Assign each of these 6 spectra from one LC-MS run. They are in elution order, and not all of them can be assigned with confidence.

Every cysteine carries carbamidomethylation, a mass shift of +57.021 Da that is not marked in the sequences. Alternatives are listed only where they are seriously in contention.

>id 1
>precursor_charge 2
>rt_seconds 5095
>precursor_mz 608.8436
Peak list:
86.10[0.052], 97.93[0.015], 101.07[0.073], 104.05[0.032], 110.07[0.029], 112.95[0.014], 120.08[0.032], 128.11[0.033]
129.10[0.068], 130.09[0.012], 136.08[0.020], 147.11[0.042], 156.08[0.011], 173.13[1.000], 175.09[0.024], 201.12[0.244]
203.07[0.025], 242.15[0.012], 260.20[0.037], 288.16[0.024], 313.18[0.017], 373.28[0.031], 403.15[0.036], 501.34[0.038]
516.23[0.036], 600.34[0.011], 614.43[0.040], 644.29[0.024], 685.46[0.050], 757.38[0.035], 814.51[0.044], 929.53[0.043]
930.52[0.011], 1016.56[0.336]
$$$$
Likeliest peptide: SLSVADSPSLLK (90%)
Explained intensity: 76%
Cleavages seen: 6 of 11
Precursor neutral mass: 1215.673 Da
Order not fixed by the main ion series: S1-L2, V4-P8
Ions assigned: 86.10: immonium L/I | 129.10: y(1)-18 | 130.09: y(1)-17 | 147.11: y(1) | 173.13: a(2) | 201.12: b(2) | 203.07: int DS | 260.20: y(2) | 288.16: b(3) | 373.28: y(3) | 757.38: b(8) | 929.53: y(9) | 1016.56: y(10)

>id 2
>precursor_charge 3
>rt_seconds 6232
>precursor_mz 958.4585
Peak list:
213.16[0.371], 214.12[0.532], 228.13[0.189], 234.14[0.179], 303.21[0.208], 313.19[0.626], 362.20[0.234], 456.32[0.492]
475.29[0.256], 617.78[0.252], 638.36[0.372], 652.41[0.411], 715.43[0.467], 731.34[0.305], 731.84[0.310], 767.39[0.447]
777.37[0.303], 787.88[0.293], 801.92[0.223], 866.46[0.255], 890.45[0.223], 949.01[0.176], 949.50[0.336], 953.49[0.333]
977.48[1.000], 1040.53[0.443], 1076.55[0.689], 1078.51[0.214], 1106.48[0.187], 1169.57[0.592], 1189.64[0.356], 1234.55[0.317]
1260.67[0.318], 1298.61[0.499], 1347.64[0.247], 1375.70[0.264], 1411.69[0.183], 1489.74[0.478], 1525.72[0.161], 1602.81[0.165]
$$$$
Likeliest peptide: unassigned
Precursor neutral mass: 2872.354 Da

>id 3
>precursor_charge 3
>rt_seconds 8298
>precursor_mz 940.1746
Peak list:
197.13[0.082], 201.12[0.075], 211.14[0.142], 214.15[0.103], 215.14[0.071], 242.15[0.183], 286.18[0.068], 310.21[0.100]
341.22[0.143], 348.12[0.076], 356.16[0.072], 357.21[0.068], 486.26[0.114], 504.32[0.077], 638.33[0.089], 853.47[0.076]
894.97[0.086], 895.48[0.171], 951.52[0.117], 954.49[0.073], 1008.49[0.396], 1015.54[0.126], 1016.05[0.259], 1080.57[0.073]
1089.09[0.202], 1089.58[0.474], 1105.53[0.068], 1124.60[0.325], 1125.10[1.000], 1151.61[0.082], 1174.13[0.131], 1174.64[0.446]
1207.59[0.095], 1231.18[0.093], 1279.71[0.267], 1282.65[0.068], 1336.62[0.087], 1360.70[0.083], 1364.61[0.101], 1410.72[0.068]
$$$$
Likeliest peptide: none found
Precursor neutral mass: 2817.502 Da

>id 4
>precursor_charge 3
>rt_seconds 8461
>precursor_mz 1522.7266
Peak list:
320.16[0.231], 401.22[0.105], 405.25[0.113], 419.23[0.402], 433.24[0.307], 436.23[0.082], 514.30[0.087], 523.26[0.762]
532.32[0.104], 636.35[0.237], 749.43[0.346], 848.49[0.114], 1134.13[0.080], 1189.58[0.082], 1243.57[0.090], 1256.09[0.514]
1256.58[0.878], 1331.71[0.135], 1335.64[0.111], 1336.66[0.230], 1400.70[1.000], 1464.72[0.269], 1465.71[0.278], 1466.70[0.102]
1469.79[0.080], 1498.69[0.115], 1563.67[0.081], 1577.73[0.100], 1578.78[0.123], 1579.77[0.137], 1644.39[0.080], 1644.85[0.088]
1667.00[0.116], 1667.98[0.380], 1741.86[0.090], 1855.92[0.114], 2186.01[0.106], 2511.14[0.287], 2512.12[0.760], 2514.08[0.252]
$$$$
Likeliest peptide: none found
Precursor neutral mass: 4565.158 Da

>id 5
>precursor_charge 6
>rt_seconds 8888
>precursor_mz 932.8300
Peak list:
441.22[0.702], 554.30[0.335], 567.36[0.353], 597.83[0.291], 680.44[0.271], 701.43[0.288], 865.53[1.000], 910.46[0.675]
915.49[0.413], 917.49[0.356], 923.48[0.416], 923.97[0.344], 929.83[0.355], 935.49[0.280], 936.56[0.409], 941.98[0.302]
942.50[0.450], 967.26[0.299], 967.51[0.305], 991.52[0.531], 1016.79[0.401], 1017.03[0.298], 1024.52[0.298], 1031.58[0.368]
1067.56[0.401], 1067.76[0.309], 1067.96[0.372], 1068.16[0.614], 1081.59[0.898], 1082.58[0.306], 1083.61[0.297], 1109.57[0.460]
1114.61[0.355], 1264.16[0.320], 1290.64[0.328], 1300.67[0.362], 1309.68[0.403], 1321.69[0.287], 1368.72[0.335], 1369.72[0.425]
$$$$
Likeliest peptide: no reliable match
Precursor neutral mass: 5590.936 Da

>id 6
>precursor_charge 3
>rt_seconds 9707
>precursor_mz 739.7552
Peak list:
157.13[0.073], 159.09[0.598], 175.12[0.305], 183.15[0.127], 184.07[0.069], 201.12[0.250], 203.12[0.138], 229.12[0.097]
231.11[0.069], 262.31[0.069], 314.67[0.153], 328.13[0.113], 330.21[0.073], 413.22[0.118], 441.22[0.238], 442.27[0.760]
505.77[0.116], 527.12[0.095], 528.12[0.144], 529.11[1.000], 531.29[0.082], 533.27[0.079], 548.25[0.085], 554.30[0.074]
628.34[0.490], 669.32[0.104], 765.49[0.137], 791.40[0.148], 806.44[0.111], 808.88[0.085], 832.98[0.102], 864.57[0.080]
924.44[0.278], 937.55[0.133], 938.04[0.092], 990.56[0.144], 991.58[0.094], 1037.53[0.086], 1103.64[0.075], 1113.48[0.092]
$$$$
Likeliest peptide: no reliable match
Precursor neutral mass: 2216.244 Da

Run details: Taxon: Nematostella vectensis. Digestion protease: trypsin. Acquisition: HCD on Q Exactive.